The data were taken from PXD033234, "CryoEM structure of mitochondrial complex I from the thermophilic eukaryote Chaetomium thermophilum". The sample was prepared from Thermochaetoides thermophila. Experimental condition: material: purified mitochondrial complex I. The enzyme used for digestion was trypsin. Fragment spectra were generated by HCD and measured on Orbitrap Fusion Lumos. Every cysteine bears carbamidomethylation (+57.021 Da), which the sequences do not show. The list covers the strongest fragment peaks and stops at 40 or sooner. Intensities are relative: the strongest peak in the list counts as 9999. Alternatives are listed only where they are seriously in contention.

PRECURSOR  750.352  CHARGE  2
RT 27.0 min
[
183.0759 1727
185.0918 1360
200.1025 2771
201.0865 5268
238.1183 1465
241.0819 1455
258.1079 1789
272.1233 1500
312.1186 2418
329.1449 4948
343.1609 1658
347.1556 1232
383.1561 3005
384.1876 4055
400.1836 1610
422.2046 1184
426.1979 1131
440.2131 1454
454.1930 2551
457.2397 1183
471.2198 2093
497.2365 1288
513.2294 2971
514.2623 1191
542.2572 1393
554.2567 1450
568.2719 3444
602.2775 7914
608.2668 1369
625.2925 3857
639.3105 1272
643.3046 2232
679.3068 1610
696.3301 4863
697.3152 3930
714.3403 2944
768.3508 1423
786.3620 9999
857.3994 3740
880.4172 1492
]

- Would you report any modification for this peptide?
  No, none.

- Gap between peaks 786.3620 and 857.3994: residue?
  Gap of 71.0374 observed, consistent with residue mass 71.0371 for alanine (A).

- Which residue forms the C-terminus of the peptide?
  Alanine [A].

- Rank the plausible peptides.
  QAEAAATAPSPSAQEA
Reliability: 0.99

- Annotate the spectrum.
  b2-NH3 183.08; int(PS) 185.09; b2 200.10; y2-H2O 201.09; int(QE) 258.11; int(AEA) 272.12; b3-NH3 312.12; b3 329.14; int(AEAA) 343.16; y3 347.16; b4-NH3 383.16; int(PSAQ) 384.19; b4 400.18; int(PSPSA) 440.21; b5-NH3 454.19; b5 471.22; int(PSAQE) 513.23; a6 514.26; b6 542.26; int(PSPSAQ) 568.27; y6 602.28; b7-H2O 625.29; b7 643.30; b8-H2O 696.33; b8-NH3 697.32; b8 714.34; y8-H2O 768.35; y8 786.36; y9 857.40; b10-H2O 880.42

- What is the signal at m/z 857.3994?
  Peak m/z 857.3994 -> y9: the last 9 residues (APSPSAQEA), charge 1+.

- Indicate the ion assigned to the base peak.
  The signal at m/z 786.3620 corresponds to y8, namely the last 8 residues (PSPSAQEA), charge 1+.